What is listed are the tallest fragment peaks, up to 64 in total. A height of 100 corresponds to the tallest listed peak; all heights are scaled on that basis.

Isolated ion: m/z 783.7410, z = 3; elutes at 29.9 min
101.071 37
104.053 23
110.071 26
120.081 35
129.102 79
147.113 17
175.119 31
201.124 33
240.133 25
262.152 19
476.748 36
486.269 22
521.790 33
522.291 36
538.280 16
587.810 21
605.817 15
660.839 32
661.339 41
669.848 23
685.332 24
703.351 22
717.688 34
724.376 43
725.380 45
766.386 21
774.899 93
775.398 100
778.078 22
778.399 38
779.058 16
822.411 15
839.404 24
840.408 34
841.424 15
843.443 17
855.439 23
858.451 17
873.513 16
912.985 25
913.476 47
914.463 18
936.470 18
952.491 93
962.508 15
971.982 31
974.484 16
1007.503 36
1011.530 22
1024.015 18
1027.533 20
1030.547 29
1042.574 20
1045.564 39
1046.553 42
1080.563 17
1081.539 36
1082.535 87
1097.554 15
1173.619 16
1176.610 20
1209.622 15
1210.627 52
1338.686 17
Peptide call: KARMEELLAMMGDGTQKAQLK
Est. probability: 0.90
Modifications: none; Intensity explained: 20%; Taxon: Akkermansia muciniphila; Observed mass: 2348.201 Da; Residues whose order the peaks leave open: K1-L7, G12-D13, G14-L20
Ions assigned:
129.10: y(1)-H2O
1045.56: y(10)
101.07: Q immonium
522.29: b(9)++ 13C
521.79: b(9)++
104.05: M immonium
486.27: b(8)++
1176.61: y(11)
1042.57: b(9)
147.11: y(1)
858.45: b(7)
873.51: y(8)
1173.62: b(10)
841.42: b(7)-NH3

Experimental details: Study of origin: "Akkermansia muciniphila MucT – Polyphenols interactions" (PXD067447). This sample is of Akkermansia muciniphila ATCC BAA-835 origin. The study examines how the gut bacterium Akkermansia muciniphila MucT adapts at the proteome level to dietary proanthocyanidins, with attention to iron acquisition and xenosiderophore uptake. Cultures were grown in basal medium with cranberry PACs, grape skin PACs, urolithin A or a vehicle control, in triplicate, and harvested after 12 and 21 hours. Cell pellets lysed by sonication in Tris buffer, proteins reduced, alkylated and trypsin digested; peptides analysed by nanoLC-MS/MS on an nLC1000 with an Orbitrap Exploris 480. Recorded for this sample: strain: MucT (ATCC BAA-835); material: cells; medium: basal medium; treatment: vehicle control; time: 21 h. Digested with trypsin. Acquisition details: instrument Orbitrap Exploris 480, fragmentation HCD.